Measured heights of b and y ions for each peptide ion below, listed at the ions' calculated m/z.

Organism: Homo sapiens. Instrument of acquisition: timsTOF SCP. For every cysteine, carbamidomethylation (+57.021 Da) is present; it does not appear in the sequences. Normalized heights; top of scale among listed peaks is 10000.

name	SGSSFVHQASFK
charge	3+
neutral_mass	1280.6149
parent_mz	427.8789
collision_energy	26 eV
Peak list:
294.181: 3501 y2
359.188: 3770 y6++
381.213: 2671 y3
408.722: 4065 y7++
452.250: 3591 y4
482.256: 4333 y8++
525.772: 10000 y9++
568.262: 3621 b11++
569.288: 2433 y10++
580.309: 2314 y5
597.799: 3650 y11++
702.321: 2047 b7
717.368: 4333 y6
816.436: 2700 y7
901.416: 1781 b9
1050.537: 534 y9

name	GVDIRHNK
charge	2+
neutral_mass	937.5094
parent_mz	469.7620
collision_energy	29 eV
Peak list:
261.156: 6069 y2
272.124: 7769 b3
385.208: 10000 b4
398.215: 5981 y3
541.309: 6338 b5
554.316: 8838 y4
667.400: 8569 y5
678.368: 9819 b6
782.427: 7500 y6
792.411: 9463 b7

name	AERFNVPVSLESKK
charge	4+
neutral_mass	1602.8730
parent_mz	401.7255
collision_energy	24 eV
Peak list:
444.263: 8740 y8++
504.257: 8989 b4
618.299: 8320 b5
691.398: 10000 y6
717.368: 3782 b6

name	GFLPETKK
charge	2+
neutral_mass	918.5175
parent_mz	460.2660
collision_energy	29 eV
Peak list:
275.208: 3459 y2
318.181: 2922 b3
376.255: 4128 y3
505.298: 2976 y4
602.351: 10000 y5
645.324: 5039 b6
715.435: 5659 y6
773.419: 1394 b7

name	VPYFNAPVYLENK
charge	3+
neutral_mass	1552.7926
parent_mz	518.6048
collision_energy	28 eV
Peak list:
360.192: 4573 b3
390.198: 5981 y3
431.737: 4673 y7++
503.282: 5376 y4
507.260: 3115 b4
621.303: 4824 b5
666.346: 2664 y5
692.340: 10000 b6
765.414: 2512 y6
862.467: 3167 y7
888.461: 2612 b8
1047.547: 1809 y9
1051.525: 2915 b9

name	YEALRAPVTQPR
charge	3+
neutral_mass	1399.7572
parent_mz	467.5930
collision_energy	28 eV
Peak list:
272.172: 4138 y2
293.113: 3965 b2
400.230: 3062 y3
462.772: 4224 y8++
501.274: 3447 b9++
501.278: 6982 y4
519.314: 5088 y9++
554.833: 4568 y10++
600.346: 3665 y5
619.354: 10000 y11++
633.336: 4009 b5
697.399: 3577 y6
704.373: 3535 b6
768.436: 388 y7

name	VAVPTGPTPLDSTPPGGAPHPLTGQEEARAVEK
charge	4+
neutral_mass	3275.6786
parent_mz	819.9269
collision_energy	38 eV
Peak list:
270.181: 6626 b3
367.234: 2544 b4
468.282: 4143 b5
525.303: 5029 b6
723.404: 10000 b8
802.442: 5386 y7
820.456: 3845 b9
831.434: 4675 y15++
923.974: 3669 y18++
925.476: 3845 b20++
933.540: 6035 b10
972.500: 7041 y19++
974.002: 4851 b21++
1021.027: 6567 y20++
1048.567: 2722 b11
1071.551: 4851 y21++
1115.067: 3018 y22++
1116.564: 5620 y10
1217.612: 4556 y11
1236.647: 4380 b13

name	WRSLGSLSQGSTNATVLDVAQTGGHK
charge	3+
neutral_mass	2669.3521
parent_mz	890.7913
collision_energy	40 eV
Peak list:
630.820: 4622 b12++
687.842: 8862 b13++
705.870: 7803 y14++
828.421: 8638 y17++
912.453: 6211 y9
1025.537: 6895 y10
1296.691: 10000 y13